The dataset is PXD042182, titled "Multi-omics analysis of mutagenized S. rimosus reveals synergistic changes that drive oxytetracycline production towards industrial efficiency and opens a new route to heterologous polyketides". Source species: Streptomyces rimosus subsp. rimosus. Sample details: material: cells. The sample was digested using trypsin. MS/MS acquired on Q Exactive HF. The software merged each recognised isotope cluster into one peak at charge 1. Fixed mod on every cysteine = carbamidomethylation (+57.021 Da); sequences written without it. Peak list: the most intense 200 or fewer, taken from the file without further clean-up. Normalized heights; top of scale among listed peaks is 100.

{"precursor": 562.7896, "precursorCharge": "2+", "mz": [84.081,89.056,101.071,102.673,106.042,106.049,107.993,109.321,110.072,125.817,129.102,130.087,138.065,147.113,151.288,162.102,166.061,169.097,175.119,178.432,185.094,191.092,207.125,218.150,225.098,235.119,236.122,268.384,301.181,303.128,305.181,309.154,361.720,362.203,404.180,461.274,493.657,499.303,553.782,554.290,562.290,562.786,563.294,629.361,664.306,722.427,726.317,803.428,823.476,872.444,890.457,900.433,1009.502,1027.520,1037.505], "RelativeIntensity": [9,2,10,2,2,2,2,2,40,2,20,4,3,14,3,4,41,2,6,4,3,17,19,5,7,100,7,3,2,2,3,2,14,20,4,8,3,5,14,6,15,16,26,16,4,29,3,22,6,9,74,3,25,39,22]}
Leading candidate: PHSSSPAVGSAK
Probability: 99%
Modifications: none; Monoisotopic mass: 1123.5622 Da; Mass error: +2.2 ppm; Backbone bonds with an ion: 9 of 11; Protein's organism: Streptomyces rimosus; Order taken from the database: P6-A7
Peak assignments: 84.08 is imm. K-NH3; 110.07 is imm. H; 129.10 is y1-H2O; 130.09 is y1-NH3; 147.11 is y1; 169.10 is internal PA; 185.09 is internal SP; 207.13 is a2; 218.15 is y2; 225.10 is internal HS; 235.12 is b2; 236.12 is b2 isotope; 305.18 is y3; 362.20 is y4; 461.27 is y5; 553.78 is precursor-H2O++; 554.29 is precursor-H2O++ isotope; 562.79 is precursor++; 629.36 is y7; 664.31 is b7; 803.43 is y9; 872.44 is y10-H2O; 890.46 is y10; 1009.50 is y11-H2O; 1027.52 is y11